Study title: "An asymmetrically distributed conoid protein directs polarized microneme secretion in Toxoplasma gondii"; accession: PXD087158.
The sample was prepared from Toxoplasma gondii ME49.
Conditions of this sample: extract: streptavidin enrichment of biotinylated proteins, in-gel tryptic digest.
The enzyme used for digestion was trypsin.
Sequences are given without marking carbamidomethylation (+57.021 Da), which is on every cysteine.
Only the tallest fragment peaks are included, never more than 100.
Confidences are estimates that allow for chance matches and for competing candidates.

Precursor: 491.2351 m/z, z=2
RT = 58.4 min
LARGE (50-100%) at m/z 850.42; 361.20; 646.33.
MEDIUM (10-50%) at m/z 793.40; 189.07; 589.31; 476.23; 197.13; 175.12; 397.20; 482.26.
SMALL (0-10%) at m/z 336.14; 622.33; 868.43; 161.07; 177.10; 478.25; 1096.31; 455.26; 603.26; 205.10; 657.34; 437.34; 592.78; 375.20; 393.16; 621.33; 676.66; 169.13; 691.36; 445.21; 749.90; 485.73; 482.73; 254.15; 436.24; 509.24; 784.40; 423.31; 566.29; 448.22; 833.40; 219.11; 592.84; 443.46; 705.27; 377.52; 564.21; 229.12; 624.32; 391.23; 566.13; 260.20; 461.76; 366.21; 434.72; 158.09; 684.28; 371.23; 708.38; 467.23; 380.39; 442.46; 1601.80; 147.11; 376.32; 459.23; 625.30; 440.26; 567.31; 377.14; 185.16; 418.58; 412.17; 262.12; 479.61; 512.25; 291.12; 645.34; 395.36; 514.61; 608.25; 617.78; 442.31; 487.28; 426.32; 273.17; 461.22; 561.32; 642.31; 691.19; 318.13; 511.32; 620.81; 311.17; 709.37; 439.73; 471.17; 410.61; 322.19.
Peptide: MGFGIDWR
How sure: 99%
Chemical formula: C45H64N12O11S
Bonds covered: 7 of 7
From protein: leucine--tRNA ligase (TGME49_292080, S8GI40)
Organism: Toxoplasma gondii
What each peak is: 158.09 is y1-NH3+, 161.07 is a2+, 175.12 is y1+, 177.10 is GF-CO internal, 189.07 is b2+, 205.10 is GF internal, 229.12 is ID internal, 262.12 is GFG internal, 318.13 is b3-H2O+, 336.14 is b3+, 361.20 is y2+, 375.20 is GFGI internal, 393.16 is b4+, 397.20 is y6++, 476.23 is y3+, 589.31 is y4+, 603.26 is b6-H2O+, 646.33 is y5+, 793.40 is y6+, 833.40 is y7-NH3+, 850.42 is y7+